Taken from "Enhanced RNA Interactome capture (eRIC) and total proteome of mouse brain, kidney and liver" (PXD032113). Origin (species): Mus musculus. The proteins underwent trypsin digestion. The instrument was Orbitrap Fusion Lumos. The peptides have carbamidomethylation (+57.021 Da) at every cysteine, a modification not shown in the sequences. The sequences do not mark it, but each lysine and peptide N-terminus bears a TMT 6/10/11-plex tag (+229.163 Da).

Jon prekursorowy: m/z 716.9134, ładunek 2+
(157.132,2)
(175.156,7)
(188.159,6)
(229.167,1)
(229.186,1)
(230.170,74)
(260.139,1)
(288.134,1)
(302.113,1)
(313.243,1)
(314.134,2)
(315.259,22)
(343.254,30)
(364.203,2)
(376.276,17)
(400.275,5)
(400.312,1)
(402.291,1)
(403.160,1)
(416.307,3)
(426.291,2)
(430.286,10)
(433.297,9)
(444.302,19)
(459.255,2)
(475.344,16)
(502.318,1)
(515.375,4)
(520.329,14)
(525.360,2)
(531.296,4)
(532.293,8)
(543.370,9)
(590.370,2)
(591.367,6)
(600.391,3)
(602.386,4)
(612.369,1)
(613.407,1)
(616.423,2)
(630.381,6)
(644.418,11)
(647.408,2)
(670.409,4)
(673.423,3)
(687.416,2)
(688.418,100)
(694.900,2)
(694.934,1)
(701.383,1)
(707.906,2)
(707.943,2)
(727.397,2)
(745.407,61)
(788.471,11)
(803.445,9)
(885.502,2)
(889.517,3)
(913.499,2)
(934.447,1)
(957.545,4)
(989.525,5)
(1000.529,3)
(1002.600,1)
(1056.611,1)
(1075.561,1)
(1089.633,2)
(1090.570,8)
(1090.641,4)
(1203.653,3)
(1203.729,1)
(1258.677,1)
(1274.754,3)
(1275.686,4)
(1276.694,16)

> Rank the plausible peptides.
LTWDPASGK
Match probability: 0.99
Other contenders: none in contention

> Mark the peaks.
230.170	whole tag
260.139	int TW-CO
288.134	int TW
302.113	int WD
315.259	a1
343.254	b1
376.276	y1
403.160	int TWD
416.307	a2
426.291	b2-H2O
433.297	y2
444.302	b2
502.318	y3-H2O
520.329	y3
591.367	y4
602.386	a3
612.369	b3-H2O
630.381	b3
670.409	y5-H2O
688.418	y5
707.906	parent-H2O++
727.397	b4-H2O
745.407	b4
803.445	y6
885.502	a6
913.499	b6
989.525	y7
1000.529	b7
1090.570	y8